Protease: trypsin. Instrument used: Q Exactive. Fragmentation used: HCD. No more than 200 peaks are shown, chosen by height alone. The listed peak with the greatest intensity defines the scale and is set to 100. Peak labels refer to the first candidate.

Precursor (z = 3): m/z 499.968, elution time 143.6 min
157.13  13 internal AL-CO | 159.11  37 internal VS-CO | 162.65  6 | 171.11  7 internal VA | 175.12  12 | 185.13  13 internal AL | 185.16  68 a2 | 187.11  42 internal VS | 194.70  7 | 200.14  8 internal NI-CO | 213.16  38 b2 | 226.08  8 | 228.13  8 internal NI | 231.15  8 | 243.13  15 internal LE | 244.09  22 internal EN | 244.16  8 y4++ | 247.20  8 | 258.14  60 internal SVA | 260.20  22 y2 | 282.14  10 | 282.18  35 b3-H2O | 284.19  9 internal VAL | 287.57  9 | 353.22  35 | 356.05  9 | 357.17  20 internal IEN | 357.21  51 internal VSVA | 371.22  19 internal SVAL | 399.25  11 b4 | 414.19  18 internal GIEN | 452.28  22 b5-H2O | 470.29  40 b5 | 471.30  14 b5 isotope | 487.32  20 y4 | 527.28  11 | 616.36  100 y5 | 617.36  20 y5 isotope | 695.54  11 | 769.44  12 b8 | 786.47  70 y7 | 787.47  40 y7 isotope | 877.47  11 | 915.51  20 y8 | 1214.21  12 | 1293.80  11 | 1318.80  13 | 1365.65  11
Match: IVSVALEGIENILK
How sure: confident
Modified residues: none | Elemental formula: C68H120N16O21 | Share of listed intensity explained: 82% | Residues the ladder does not order: I1-V2, S3-V4, N11-I12, L13-K14